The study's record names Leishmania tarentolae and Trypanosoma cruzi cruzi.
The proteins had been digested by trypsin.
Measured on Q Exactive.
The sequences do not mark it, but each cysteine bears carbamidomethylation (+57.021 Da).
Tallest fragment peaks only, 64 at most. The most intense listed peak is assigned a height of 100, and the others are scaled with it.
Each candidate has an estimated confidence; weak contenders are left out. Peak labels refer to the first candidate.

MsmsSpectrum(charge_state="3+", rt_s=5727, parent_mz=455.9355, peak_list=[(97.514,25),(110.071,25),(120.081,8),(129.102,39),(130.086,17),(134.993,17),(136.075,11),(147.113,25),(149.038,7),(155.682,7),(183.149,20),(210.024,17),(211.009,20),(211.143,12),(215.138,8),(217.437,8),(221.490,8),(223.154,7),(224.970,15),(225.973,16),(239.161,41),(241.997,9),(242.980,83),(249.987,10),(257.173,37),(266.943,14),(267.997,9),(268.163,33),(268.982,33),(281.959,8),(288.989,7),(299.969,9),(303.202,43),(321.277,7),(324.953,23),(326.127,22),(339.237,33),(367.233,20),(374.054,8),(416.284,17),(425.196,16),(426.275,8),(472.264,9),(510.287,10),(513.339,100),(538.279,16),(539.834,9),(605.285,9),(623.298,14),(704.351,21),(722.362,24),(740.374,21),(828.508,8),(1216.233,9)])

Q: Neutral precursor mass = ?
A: In daltons, 1364.785, from (m/z − 1.00728) × 3.

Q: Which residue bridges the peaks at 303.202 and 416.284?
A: The residue mass of leucine or isoleucine (L/I) is 113.084, which matches the gap of 113.082.

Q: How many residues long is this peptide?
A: It contains 13 residues.

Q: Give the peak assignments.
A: {"110.071": "immonium H", "129.102": "a2", "130.086": "y1-NH3", "147.113": "y1", "257.173": "y5^2+", "268.163": "internal PIG", "303.202": "y3", "326.127": "internal GMH", "367.233": "internal PIGV", "416.284": "y4", "425.196": "b4", "510.287": "a5", "513.339": "y5", "538.279": "b5", "539.834": "y10^2+", "722.362": "b7-H2O", "740.374": "b7"}

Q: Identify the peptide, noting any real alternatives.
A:
- VGMHITTIPIGVK | very strong, 99%

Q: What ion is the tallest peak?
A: Peak at m/z 513.339, assigned y5: the last 5 residues (PIGVK), charge 1+.

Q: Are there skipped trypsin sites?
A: None.

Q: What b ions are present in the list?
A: b4, b5 and b7.